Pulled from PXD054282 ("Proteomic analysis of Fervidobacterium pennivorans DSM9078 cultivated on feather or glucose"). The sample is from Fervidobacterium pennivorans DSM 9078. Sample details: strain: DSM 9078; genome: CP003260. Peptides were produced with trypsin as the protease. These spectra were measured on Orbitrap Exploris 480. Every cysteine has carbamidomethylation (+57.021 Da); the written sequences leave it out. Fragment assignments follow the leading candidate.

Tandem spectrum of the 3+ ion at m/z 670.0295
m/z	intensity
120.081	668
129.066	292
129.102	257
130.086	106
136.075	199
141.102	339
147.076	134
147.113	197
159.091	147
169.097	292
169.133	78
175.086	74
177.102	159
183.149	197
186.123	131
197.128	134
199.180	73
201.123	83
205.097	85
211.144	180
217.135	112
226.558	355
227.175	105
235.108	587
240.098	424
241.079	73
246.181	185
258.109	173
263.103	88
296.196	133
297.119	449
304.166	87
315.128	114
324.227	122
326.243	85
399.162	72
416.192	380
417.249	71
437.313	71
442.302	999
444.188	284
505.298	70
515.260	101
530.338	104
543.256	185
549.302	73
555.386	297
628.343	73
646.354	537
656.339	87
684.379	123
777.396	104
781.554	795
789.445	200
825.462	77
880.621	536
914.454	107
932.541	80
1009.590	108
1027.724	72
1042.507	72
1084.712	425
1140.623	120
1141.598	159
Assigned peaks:
m/z 147.113: y1
m/z 549.302: y5
m/z 646.354: y6
m/z 777.396: y7
m/z 914.454: y8
m/z 1042.507: y9
m/z 684.379: y12 2+
m/z 789.445: y14 2+
m/z 263.103: b2
m/z 129.102: y1-H2O
m/z 130.086: y1-NH3
m/z 628.343: y6-H2O
m/z 235.108: a2
m/z 324.227: internal-PIL
m/z 326.243: internal-LLV
m/z 437.313: internal-PILL
m/z 120.081: imm F
Ranking:
* DFPAPILLVQHMPPGFTK, probability 0.99
Theoretical neutral mass: 2007.0652 Da | Intensity explained: 26% | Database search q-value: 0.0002 | Source protein: Protein-glutamate methylesterase/protein-glutamine glutaminase (cheB, H9UCJ2) | Species: Fervidobacterium pennivorans | Order not shown by the fragments: D1-F2, P3-A4, P5-I6, L7-V9, P14-T17